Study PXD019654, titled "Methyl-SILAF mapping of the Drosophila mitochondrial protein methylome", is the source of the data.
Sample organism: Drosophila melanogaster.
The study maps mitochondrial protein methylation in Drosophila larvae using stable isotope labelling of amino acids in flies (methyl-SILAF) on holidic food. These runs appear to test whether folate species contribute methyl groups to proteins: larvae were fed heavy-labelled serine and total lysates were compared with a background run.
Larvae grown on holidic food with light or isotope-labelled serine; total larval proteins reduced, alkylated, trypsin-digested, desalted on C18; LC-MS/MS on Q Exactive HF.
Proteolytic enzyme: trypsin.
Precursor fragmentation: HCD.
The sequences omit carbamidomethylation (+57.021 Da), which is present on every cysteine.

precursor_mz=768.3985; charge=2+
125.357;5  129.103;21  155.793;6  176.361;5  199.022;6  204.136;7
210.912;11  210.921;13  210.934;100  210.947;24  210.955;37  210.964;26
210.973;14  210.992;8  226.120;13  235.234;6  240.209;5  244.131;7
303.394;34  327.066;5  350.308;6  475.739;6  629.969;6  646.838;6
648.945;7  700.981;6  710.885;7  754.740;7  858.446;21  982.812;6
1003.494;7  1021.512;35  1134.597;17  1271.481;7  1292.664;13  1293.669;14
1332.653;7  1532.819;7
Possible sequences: {"DKSALYGRPAGSEGK": "highly likely"}
PTMs: none | Theoretical neutral mass: 1534.7740 Da | Share of listed intensity explained: 33% | Organism: Drosophila melanogaster | Order taken from the database: S3-A4, G7-E13, G14-K15
Fragment matches: y10 (1021.512), y9 (858.446), y1-H2O (129.103), y11 (1134.597), y13 M+1 (1293.669), y13 (1292.664), b2-H2O (226.120), y14^2 (710.885), b13 (1332.653), y2 (204.136), b2 (244.131), y10-H2O (1003.494), y13^2 (646.838)